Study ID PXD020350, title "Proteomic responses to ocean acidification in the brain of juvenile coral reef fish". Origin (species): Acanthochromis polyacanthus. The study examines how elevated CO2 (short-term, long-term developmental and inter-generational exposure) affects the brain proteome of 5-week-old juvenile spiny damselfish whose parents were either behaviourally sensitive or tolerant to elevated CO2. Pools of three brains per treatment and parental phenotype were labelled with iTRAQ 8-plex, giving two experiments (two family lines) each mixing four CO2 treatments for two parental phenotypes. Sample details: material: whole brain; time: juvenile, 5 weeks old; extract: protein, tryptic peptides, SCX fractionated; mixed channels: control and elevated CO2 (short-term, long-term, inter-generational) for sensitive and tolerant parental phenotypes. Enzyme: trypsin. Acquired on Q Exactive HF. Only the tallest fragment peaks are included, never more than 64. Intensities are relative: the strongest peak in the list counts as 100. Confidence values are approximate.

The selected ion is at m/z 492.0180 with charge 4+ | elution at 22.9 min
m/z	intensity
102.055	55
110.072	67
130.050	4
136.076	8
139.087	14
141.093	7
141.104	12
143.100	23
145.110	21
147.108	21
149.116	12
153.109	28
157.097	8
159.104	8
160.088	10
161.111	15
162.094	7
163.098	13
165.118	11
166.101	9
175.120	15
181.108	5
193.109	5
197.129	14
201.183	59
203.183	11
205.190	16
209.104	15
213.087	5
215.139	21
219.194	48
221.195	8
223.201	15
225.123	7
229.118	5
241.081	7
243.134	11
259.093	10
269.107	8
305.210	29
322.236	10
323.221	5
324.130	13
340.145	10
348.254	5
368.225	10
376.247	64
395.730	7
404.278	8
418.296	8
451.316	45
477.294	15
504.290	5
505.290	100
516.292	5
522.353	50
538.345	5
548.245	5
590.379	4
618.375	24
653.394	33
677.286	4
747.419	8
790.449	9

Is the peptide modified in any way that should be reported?
Yes, it carries an iTRAQ 8-plex tag on the N-terminus and an iTRAQ 8-plex tag on K12.

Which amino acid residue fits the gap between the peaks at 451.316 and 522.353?
It works out to 71.037, which fits alanine (A) (residue mass 71.037).

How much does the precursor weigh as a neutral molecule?
Using (m/z − 1.00728) × 4, the mass is 1964.043 Da.

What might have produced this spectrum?
[+304.2054]-AELEELDAHMAK[+304.2054] (prob. 99%)

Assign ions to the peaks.
451.316	y1
522.353	y2
653.394	y3
790.449	y4
395.730	y4++
376.247	b1
505.290	b2
618.375	b3
747.419	b4
348.254	a1
477.294	a2
590.379	a3
324.130	int DAH
340.145	int AHM
102.055	immonium E
110.072	immonium H
305.210	tag ion

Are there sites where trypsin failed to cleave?
Missed cleavages: none.

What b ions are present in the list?
b1, b2, b3 and b4.